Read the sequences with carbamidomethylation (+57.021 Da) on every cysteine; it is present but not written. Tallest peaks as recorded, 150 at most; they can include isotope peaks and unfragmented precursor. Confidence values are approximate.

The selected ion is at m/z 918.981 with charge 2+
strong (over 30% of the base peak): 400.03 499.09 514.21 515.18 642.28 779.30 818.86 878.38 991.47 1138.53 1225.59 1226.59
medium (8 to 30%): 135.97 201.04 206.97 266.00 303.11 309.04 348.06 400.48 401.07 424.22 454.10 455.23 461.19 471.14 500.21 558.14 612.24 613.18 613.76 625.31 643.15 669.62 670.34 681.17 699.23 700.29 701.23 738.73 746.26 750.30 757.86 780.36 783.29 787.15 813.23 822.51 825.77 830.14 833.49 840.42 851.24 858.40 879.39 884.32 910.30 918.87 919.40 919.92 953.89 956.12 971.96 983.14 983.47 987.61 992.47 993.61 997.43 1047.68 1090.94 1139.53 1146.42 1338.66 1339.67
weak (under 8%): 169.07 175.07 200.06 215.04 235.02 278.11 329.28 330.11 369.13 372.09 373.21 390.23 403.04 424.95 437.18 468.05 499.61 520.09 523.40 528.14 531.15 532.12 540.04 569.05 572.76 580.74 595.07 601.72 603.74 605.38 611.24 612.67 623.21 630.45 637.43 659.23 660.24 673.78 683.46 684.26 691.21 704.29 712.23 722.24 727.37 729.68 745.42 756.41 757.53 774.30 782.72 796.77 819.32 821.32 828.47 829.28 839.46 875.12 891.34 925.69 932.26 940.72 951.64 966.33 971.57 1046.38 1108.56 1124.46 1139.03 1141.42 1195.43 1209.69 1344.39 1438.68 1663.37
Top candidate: (pyro)-QCQVLSFIVHKPNQR
ID confidence: near certain, 99%
Backbone bonds with an ion: 12 of 14
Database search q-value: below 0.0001
Protein: Ribulose bisphosphate carboxylase small subunit (cbbS, Q10WH8)
Position in protein: 95-109
Peak annotations:
175.07  y(1)+
303.11  y(2)+
372.09  a(3)+
400.03  b(3)+
471.14  a(4)+
499.09  b(4)+
514.21  y(4)+
595.07  b(5)-NH3+
612.24  b(5)+
625.31  y(5)-NH3+
642.28  y(5)+
643.15  y(5)+ M+1
681.17  b(6)-H2O+
699.23  b(6)+
779.30  y(6)+
780.36  y(6)+ M+1
783.29  y(13)++
829.28  b(7)-NH3+
878.38  y(7)+
879.39  y(7)+ M+1
991.47  y(8)+
992.47  y(8)+ M+1
1138.53  y(9)+
1195.43  b(10)+
1225.59  y(10)+
1226.59  y(10)+ M+1
1338.66  y(11)+
1339.67  y(11)+ M+1

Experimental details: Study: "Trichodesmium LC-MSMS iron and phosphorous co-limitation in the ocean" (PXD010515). Sample origin: Trichodesmium erythraeum IMS101. The sample: strain: IMS101. Cleavage enzyme: trypsin. Instrument = Orbitrap Fusion. MS2 resolution: low (0.5 m/z tolerance).